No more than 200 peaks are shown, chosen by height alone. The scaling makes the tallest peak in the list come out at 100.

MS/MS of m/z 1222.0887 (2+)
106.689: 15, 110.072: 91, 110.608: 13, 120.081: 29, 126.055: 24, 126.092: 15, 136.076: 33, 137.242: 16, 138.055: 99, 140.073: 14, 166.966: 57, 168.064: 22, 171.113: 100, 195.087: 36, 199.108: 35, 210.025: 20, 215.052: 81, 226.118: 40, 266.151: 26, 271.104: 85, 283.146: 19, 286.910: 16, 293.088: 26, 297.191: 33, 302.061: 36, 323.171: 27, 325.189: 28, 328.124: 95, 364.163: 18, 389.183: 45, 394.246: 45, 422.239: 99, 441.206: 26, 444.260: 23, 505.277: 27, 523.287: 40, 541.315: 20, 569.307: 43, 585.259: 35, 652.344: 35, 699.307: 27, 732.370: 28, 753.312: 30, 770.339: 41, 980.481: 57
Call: TPPAGVFYQGWSATPIANGSLGHD, probability 90%
PTMs: none
Backbone bonds with an ion: 9 of 23
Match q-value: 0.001
Termini: one end was not made by the enzyme
Assignments: a2 171.113 | PPAGV internal 422.239 | y3 328.124 | immonium H 110.072 | y2 271.104 | y10 980.481 | PPAGVF internal 569.307 | y8 770.339 | PAG internal 226.118 | b6 523.287 | GH internal 195.087 | b7-H2O 652.344 | b2 199.108 | y6 585.259 | immonium Y 136.076 | y8-NH3 753.312 | immonium F 120.081 | PAGV internal 325.189 | y7 699.307 | PPAG internal 323.171 | b6-H2O 505.277 | y4 441.206 | PPA internal 266.151

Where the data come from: Digested with trypsin. Instrument: Q Exactive HF.